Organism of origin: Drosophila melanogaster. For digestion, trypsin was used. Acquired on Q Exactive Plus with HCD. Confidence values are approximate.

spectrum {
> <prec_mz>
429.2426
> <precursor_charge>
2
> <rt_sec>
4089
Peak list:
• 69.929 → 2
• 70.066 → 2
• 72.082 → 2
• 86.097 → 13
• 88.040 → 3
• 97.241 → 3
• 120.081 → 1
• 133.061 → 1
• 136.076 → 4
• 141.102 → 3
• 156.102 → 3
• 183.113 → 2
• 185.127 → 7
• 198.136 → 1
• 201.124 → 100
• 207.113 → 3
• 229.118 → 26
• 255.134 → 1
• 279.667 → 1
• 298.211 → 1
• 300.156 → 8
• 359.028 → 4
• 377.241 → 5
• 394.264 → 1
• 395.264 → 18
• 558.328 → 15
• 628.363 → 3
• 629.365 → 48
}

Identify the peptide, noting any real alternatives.
DIAYPLR[Label:13C(6)15N(4)]
Estimated confidence: confident

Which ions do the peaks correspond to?
201.124 -> a2+, 629.365 -> y5+, 229.118 -> b2+, 395.264 -> y3+, 558.328 -> y4+, 86.097 -> Imm-L/I, 300.156 -> b3+, 185.127 -> y1+, 136.076 -> Imm-Y, 88.040 -> a1+, 70.066 -> Imm-P, 279.667 -> y4++, 298.211 -> y2+

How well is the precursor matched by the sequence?
The expected m/z is 429.2414, making the error +2.8 ppm.

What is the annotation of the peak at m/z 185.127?
The identity of the m/z 185.127 peak is y1+: the last residue (R), charge 1+.